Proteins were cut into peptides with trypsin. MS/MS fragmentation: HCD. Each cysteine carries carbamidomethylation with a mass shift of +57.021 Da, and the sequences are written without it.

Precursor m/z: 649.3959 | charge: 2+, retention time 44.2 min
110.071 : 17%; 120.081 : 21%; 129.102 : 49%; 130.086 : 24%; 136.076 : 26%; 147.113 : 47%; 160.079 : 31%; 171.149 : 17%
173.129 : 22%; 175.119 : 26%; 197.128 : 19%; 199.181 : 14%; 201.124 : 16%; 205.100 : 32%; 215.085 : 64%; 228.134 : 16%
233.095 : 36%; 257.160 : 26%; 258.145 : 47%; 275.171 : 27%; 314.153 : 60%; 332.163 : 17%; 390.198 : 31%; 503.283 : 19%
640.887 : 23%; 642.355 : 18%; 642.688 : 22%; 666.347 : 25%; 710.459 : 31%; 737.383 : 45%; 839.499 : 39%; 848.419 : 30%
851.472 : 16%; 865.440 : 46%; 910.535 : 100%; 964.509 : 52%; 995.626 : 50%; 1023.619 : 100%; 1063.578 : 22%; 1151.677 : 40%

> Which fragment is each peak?
| m/z | ion |
|---|---|
| 910.535 | b8 |
| 1023.619 | b9 |
| 995.626 | a9 |
| 129.102 | y1-18 |
| 258.145 | y2-17 |
| 147.113 | y1 |
| 1151.677 | b10 |
| 839.499 | b7 |
| 710.459 | b6 |
| 275.171 | y2 |
| 257.160 | y2-18 |
| 130.086 | y1-17 |
| 640.887 | p-17^2 |

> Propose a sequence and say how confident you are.
VRLLIDEAIQK 99%

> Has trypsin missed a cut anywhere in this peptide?
Total missed: 1 (after R2).

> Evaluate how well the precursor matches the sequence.
The calculated m/z is 649.3955, so the error is +0.5 ppm.

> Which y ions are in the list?
y1 and y2.